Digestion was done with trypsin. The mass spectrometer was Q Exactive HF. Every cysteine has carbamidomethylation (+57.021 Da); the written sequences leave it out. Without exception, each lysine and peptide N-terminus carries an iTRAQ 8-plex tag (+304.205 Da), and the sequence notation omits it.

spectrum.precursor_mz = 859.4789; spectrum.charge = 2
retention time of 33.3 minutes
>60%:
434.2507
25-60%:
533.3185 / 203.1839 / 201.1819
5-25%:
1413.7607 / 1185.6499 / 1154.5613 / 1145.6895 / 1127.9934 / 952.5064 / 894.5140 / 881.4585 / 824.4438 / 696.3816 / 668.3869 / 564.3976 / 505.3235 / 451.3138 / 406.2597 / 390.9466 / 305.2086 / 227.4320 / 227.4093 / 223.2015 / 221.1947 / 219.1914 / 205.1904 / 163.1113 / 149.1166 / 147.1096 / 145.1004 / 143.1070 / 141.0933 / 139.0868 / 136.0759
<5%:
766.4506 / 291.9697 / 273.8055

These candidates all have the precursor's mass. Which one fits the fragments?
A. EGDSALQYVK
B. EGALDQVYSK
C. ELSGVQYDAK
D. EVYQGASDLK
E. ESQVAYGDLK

Chosen: D (EVYQGASDLK).

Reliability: 99%
Annotated peaks: {"136.0759": "Imm-Y", "305.2086": "cleaved tag", "406.2597": "a1", "434.2507": "b1", "451.3138": "y1", "505.3235": "a2", "533.3185": "b2", "564.3976": "y2", "668.3869": "a3", "696.3816": "b3", "766.4506": "y4", "824.4438": "b4", "881.4585": "b5", "894.5140": "y6", "952.5064": "b6", "1154.5613": "b8"}